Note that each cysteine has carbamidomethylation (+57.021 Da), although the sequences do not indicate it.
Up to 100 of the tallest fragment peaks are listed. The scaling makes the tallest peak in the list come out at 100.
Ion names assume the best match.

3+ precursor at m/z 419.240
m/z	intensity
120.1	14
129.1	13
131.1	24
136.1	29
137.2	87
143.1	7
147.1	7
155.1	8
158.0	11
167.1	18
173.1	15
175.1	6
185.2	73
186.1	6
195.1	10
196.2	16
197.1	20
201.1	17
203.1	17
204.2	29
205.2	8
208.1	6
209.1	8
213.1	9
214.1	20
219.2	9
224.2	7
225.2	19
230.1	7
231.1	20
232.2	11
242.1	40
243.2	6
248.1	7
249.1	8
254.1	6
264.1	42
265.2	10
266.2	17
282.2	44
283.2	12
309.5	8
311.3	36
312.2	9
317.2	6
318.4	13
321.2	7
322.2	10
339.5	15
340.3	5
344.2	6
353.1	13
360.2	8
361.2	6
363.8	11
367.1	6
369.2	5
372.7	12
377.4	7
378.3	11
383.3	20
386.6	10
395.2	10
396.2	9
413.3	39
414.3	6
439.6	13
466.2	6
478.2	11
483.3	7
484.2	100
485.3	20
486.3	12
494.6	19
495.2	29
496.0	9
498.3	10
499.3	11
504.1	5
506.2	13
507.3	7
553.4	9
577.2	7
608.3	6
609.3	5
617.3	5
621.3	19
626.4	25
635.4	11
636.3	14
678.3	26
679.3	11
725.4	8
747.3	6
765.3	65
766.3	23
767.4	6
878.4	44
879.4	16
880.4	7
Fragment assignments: y(1) +R(+10.01) 185.2 | y(2) +P 282.2 | y(4) +AM 484.2 | y(5) +H 621.3 | y(5) 2+ 311.3 | y(6) +G 678.3 | y(7) +S 765.3 | y(7) 2+ 383.3 | y(8) +L 878.4 | y(8) 2+ 439.6 | b(3) +K(+8.01)LQ 378.3 | b(6) +LSG 635.4 | b(6) 2+ 318.4 | y(1)-H2O 167.1 | y(2)-H2O 264.1 | y(3)-H2O 395.2 | y(4)-H2O 466.2 | y(7)-H2O 747.3 | b(3)-H2O 360.2 | b(6)-H2O 617.3 | y(4) 13C 485.3 | y(6) 13C 679.3 | y(7) 13C 766.3 | y(8) 13C 879.4
Possible peptides:
* K(+8.01)LQLSGHAMPR(+10.01) (confidence 99%)
Modified residues: a heavy SILAC label on K1 and a heavy SILAC label on R11
Calculated mass: 1254.6986 Da
Bond coverage: 7 of 10
From protein: Stromal interaction molecule 1 (STIM1, Q13586)
Residues whose order the peaks leave open: K1-Q3, A8-M9

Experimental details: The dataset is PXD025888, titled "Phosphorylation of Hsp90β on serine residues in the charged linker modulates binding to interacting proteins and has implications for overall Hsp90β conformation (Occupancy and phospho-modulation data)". The sample under study is from Homo sapiens. The instrument in this experiment was Orbitrap Fusion. MS2 resolution: low (0.5 m/z tolerance).